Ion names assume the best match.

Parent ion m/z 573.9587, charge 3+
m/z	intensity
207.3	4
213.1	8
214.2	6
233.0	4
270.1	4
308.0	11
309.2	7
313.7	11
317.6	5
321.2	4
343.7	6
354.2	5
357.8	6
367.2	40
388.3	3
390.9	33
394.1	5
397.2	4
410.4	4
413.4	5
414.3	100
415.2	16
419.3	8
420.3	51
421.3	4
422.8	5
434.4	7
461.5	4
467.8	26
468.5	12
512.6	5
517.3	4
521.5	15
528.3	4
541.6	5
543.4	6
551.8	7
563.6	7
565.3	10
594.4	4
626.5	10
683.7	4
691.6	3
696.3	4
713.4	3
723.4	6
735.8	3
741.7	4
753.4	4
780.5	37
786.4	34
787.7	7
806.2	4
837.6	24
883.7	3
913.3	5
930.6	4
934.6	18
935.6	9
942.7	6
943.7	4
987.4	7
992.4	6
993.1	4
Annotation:
* 414.3 = y_4
* 626.5 = y_6
* 313.7 = y_6^2+
* 780.5 = y_8
* 390.9 = y_8^2+
* 837.6 = y_9
* 419.3 = y_9^2+
* 934.6 = y_10
* 467.8 = y_10^2+
* 420.3 = b_1
* 517.3 = b_2
* 786.4 = b_5
* 415.2 = y_4 M+1
* 421.3 = b_1 M+1
* 935.6 = y_10 M+1
Potential peptides: {"[TMTpro]-DPGPDPGPGPDPAAR": 0.99}
Formula: C68[13C]7H115N19[15N]2O25; Precursor mass error: -0.3 ppm; Intensity explained: 56%; Bond coverage: 7 of 14; From protein: E3 ubiquitin-protein ligase TRIM65 (TRIM65, Q6PJ69); Location: 80-94; Protein's organism: Homo sapiens

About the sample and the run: Source organism: Homo sapiens. The enzyme used for digestion was trypsin. The peptide ions were fragmented by HCD; the mass spectrometer was Orbitrap Eclipse. The fragment scans are low resolution (about ±0.5 m/z).